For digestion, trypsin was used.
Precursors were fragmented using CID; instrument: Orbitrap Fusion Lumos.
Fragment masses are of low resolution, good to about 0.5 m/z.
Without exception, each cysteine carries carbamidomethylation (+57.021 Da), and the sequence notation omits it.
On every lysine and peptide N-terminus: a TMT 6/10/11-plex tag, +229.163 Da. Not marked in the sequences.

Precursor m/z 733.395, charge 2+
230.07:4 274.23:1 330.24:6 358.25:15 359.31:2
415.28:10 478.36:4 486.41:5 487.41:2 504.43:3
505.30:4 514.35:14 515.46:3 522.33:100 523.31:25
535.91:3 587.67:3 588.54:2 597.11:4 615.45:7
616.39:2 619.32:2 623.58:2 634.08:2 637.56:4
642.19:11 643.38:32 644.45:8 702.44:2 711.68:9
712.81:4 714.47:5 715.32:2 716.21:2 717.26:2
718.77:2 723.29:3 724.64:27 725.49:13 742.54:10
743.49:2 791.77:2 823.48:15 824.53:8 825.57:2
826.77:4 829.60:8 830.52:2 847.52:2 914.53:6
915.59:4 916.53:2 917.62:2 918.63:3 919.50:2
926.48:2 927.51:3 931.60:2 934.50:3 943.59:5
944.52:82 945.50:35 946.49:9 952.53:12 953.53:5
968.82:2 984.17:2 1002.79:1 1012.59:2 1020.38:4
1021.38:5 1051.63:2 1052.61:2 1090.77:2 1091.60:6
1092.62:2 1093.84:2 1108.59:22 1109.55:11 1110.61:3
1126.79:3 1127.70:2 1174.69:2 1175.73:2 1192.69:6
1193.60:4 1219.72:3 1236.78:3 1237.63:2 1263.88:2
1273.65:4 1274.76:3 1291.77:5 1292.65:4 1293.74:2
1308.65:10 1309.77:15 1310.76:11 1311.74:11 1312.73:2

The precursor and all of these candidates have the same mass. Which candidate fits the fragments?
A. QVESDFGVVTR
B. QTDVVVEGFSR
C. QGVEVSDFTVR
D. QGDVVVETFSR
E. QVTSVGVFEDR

The peptide is QGVEVSDFTVR (C).

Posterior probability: 0.99
Marked peaks: y2 (274.23), a1 (330.24), b1 (358.25), b1 iso1 (359.31), b2 (415.28), a3 (486.41), y4-NH3 (505.30), b3 (514.35), b3 iso1 (515.46), y4 (522.33), y4 iso1 (523.31), a4 (615.45), y5-H2O (619.32), b4 (643.38), b4 iso1 (644.45), a5 (714.47), p-H2O++ (724.64), b5 (742.54), b5 iso1 (743.49), y7 (823.48), y7 iso1 (824.53), b6 (829.60), b6 iso1 (830.52), b7-H2O (926.48), b7-NH3 (927.51), y8-H2O (934.50), b7 (944.52), b7 iso1 (945.50), y8 (952.53), y8 iso1 (953.53), y10 (1108.59), y10 iso1 (1109.55), b9-H2O (1174.69), b9 (1192.69), b9 iso1 (1193.60), b10-H2O (1273.65), b10 (1291.77), b10 iso1 (1292.65)